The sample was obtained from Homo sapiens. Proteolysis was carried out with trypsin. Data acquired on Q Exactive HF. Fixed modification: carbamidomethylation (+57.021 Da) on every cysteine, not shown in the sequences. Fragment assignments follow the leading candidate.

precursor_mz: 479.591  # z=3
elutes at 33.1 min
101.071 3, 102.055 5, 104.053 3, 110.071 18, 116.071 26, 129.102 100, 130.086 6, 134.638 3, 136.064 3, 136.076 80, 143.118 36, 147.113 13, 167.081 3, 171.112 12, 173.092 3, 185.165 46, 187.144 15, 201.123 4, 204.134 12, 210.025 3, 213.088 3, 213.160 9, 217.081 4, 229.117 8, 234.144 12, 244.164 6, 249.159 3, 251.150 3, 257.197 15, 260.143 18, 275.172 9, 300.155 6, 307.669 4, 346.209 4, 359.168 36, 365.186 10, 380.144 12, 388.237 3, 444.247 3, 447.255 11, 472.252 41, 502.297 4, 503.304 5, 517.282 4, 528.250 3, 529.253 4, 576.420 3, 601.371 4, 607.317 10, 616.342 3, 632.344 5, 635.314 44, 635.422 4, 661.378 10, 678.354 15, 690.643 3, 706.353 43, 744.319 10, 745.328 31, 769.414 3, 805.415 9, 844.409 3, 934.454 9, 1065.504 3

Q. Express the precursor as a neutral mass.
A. 1435.751 Da, obtained as 3 × (m/z − 1.00728).

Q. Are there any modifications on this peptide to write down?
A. Negative.

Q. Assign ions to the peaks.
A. 116.071 y_1; 244.164 y_2; 503.304 y_4; 632.344 y_5; 359.168 b_3; 472.252 b_4; 635.314 b_5; 706.353 b_6; 805.415 b_7; 934.454 b_8; 1065.504 b_9; 307.669 y_5-H2O++; 607.317 a_5; 678.354 a_6; 300.155 int(AVE); 388.237 int(MKK); 517.282 int(EMKK); 102.055 Imm-E; 104.053 Imm-M; 136.076 Imm-Y

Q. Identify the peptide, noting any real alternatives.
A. RSDLYAVEMKKP
How sure: confident, 99%

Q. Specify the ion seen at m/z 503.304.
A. m/z 503.304: y_4, the last 4 residues (MKKP), charge 1+.

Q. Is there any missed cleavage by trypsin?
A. 2, after R1 and K10.

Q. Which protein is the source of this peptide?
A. Omega-amidase NIT2 (NIT2, Q9NQR4), residues 265 to 276.

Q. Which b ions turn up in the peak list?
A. b3, b4, b5, b6, b7, b8 and b9.